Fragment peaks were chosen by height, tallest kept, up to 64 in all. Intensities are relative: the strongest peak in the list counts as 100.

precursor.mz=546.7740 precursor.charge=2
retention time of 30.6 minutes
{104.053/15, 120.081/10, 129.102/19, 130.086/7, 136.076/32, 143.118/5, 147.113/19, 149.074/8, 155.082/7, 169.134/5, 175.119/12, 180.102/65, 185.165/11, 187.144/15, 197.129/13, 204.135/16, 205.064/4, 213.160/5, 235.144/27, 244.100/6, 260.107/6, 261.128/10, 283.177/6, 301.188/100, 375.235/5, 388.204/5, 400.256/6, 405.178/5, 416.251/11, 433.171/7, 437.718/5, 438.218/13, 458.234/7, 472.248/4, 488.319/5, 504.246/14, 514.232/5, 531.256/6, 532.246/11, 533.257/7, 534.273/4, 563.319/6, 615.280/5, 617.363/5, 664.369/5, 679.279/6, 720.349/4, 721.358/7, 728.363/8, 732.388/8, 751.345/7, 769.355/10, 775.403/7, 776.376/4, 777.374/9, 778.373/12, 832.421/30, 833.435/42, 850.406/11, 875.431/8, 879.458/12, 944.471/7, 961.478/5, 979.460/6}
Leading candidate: IM(ox)GPN(deam)YVPGK
Match confidence: 0.95
Alternative assignments: -
Elemental formula: C49H77N11O15S | Precursor mass error: +1.2 ppm | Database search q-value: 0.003 | Neutral mass: 1091.533 Da
Fragment matches:
m/z 147.113: y1
m/z 204.135: y2
m/z 301.188: y3
m/z 400.256: y4
m/z 563.319: y5
m/z 775.403: y7
m/z 388.204: y7++
m/z 832.421: y8
m/z 979.460: y9
m/z 261.128: b2
m/z 129.102: y1-H2O
m/z 130.086: y1-NH3
m/z 283.177: y3-H2O
m/z 197.129: b2-CH4SO
m/z 728.363: b7-CH4SO
m/z 433.171: internal-GPN(deam)Y
m/z 104.053: M immonium
m/z 136.076: Y immonium

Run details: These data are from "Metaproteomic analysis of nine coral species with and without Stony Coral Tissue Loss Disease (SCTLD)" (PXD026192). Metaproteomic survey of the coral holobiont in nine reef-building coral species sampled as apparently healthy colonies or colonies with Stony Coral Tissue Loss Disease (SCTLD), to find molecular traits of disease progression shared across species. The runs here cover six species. The peptides come from proteins digested with trypsin. Instrument for these spectra: Orbitrap Fusion Lumos.